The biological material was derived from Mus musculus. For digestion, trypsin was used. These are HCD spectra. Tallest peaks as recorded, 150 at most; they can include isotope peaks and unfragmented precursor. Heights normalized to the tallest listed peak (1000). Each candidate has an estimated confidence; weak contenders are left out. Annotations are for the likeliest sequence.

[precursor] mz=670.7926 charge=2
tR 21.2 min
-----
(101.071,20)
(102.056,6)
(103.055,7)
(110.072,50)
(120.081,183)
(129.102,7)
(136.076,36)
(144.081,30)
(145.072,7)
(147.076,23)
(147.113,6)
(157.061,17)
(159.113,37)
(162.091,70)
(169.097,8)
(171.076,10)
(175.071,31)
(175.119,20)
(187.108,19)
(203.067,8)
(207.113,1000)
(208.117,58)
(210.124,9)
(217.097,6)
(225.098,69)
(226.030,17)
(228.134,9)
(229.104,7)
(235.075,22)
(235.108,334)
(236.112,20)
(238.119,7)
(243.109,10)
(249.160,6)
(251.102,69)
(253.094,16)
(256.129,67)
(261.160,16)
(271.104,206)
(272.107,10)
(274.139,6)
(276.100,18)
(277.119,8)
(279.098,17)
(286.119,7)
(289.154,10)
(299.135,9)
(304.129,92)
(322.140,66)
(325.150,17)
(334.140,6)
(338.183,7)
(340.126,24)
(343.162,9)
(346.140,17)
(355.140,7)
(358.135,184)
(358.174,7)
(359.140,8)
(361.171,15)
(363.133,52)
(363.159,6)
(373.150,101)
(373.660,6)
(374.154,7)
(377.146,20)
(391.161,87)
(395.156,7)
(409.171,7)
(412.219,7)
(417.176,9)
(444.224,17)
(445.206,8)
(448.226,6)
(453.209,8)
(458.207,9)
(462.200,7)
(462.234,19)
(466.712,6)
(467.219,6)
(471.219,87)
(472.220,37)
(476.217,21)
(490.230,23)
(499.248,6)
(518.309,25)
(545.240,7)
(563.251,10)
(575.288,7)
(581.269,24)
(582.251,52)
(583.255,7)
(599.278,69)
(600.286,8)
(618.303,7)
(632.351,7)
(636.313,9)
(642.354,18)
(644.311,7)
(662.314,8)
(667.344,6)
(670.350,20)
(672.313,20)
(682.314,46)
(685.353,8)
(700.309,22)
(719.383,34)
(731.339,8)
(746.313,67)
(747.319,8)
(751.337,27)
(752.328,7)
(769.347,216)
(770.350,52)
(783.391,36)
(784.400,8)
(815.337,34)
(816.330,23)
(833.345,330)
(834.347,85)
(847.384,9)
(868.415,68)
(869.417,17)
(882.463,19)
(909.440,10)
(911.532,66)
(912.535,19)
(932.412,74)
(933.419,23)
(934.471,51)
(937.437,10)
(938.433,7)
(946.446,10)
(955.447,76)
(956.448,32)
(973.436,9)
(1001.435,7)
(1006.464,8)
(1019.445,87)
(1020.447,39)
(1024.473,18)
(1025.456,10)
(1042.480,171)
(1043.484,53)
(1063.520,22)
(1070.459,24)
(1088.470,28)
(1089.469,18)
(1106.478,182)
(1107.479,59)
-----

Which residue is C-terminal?
Aspartate (D)

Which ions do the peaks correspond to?
207.113 -> a2 | 235.108 -> b2 | 833.345 -> y7 | 769.347 -> y7-64 | 271.104 -> y2 | 358.135 -> y3 | 120.081 -> imm(F) | 1106.478 -> y10 | 1042.480 -> y10-64 | 304.129 -> b3-18 | 391.161 -> b4-18 | 471.219 -> y4 | 1019.445 -> y9 | 834.347 -> y7+i | 955.447 -> y9-64 | 932.412 -> y8 | 225.098 -> int SH | 599.278 -> y5 | 868.415 -> y8-64 | 256.129 -> int SSV-18 | 746.313 -> y6 | 322.140 -> b3 | 1107.479 -> y10+i | 208.117 -> a2+i | 1043.484 -> y10-64+i | 770.350 -> y7-64+i | 582.251 -> y5-17 | 363.133 -> int SM(+15.99)Q | 110.072 -> imm(H) | 682.314 -> y6-64 | 1020.447 -> y9+i | 159.113 -> int SV-28 | 472.220 -> y4+i | 815.337 -> y7-18 | 956.448 -> y9-64+i | 175.071 -> int SS | 1088.470 -> y10-18 | 340.126 -> y3-18 | 581.269 -> y5-18 | 147.076 -> int SS-28 | 490.230 -> b5-18 | 933.419 -> y8+i | 235.075 -> int SM(+15.99) | 476.217 -> int SM(+15.99)QL | 101.071 -> imm(Q) | 236.112 -> b2+i | 187.108 -> int SV | 276.100 -> int M(+15.99)Q | 1089.469 -> y10-18+i | 869.417 -> y8-64+i | 157.061 -> int SS-18 | 253.094 -> y2-18 | 361.171 -> int SSVS | 272.107 -> y2+i | 417.176 -> y7^2 | 169.097 -> int SV-18 | 747.319 -> y6+i | 453.209 -> y4-18 | 600.286 -> y5+i | 359.140 -> y3+i | 583.255 -> y5-17+i | 1001.435 -> y9-18 | 462.200 -> int VSM(+15.99)Q | 338.183 -> int LSH | 409.171 -> b4 | 217.097 -> b2-18 | 274.139 -> int SSV | 334.140 -> int VSM(+15.99) | 466.712 -> y8^2 | 373.660 -> y6^2

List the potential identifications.
SFSSVSM(+15.99)QLSHD - 99%

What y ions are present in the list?
y2, y3, y4, y5, y6, y7, y8, y9 and y10.

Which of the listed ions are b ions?
b2, b3 and b4.